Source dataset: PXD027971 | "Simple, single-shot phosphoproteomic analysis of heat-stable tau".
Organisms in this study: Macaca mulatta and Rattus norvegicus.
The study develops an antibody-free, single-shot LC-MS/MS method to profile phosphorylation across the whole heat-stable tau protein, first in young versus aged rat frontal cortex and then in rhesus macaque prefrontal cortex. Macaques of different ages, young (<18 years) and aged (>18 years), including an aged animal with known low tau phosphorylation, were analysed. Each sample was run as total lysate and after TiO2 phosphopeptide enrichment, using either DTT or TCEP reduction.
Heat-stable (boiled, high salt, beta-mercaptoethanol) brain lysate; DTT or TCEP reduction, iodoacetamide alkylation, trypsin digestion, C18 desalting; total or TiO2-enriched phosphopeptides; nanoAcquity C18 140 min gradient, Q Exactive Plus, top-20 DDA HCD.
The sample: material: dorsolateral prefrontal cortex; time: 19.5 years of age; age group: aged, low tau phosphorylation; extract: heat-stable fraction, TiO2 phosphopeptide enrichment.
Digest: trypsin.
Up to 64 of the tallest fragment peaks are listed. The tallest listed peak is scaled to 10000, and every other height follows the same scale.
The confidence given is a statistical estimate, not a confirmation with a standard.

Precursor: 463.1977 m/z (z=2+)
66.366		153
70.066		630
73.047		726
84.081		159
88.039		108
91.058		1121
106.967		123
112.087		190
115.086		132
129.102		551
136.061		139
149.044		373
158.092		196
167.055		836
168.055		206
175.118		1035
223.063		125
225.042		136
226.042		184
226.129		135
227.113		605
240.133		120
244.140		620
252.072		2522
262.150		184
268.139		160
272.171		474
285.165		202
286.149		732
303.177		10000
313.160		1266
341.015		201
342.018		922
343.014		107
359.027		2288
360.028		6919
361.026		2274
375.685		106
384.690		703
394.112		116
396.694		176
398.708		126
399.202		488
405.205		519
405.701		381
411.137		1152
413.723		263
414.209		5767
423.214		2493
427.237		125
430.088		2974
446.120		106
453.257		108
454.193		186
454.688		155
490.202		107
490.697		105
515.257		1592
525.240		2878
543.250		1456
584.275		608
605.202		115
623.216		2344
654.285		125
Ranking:
1. SRS[Phospho]PDQR, 0.98
Modified residues: phosphorylation on S3
Formula: C32H57N14O16P
Calculated monoisotopic mass: 924.3815 Da
Error: -0.7 ppm
Share of listed intensity explained: 49%
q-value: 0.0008
Measured neutral mass: 924.381 Da
Stretches of unproven order: S1-R2, P4-D5
Peaks accounted for: 175.118 y1, 303.177 y2, 515.257 y4, 244.140 b2, 411.137 b3, 623.216 b5, 158.092 y1-NH3, 285.165 y2-H2O, 286.149 y2-NH3, 584.275 y5-H3PO4, 226.129 b2-H2O, 227.113 b2-NH3, 313.160 b3-H3PO4, 394.112 b3-NH3, 525.240 b5-H3PO4, 605.202 b5-H2O, 414.209 p-H3PO4 2+, 454.193 p-H2O 2+, 454.688 p-NH3 2+, 70.066 imm(P), 88.039 imm(D), 112.087 imm(R-NH3)